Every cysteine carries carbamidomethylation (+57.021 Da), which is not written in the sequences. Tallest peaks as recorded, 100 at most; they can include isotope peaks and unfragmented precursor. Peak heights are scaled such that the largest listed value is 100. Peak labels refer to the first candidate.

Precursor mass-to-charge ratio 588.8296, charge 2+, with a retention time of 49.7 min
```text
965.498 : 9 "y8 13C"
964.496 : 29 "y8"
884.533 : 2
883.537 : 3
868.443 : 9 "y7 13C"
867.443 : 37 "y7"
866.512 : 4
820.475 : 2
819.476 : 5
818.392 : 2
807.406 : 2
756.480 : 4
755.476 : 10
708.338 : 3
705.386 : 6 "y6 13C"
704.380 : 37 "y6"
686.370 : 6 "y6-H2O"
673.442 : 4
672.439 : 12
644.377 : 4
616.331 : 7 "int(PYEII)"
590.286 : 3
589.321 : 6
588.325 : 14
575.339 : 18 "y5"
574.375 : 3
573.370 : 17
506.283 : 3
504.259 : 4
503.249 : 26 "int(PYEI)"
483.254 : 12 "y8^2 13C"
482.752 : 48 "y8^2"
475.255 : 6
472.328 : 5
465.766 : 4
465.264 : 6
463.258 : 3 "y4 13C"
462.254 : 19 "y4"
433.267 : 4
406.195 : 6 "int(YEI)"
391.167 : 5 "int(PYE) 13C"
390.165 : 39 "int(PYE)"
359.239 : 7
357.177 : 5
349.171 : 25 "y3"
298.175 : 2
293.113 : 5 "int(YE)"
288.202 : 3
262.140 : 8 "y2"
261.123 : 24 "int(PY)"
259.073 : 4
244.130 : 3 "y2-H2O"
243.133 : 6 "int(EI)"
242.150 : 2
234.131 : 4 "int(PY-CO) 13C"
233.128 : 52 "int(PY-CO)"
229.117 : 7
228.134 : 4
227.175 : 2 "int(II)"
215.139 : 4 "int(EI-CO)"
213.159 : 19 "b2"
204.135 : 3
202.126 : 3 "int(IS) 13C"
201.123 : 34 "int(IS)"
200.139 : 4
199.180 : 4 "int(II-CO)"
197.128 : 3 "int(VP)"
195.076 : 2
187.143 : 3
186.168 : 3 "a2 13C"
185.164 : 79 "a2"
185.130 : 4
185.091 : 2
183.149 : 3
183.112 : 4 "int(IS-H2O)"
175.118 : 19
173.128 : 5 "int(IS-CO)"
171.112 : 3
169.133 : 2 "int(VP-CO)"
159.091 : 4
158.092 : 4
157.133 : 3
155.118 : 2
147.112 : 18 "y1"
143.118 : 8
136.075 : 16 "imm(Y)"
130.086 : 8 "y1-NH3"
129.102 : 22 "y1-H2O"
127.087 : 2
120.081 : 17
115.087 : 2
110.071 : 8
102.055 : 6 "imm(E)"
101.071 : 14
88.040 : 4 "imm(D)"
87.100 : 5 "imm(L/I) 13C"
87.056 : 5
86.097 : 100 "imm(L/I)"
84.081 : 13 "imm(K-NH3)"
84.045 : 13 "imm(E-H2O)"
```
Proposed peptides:
1) LVPYEIISDK | 99%
Bond coverage: 8 of 9; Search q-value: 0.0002; Protein: BiP (Q41074); Precursor neutral mass: 1175.645 Da; Stretches of unproven order: L1-V2

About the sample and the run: Biological source: Phaeodactylum tricornutum. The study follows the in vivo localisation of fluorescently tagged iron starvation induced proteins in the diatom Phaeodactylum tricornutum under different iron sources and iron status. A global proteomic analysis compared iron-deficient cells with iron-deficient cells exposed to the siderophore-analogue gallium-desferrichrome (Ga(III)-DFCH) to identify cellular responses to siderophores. Recorded for this sample: material: cells. Digestion enzyme: trypsin. Acquisition instrument: Q Exactive Plus.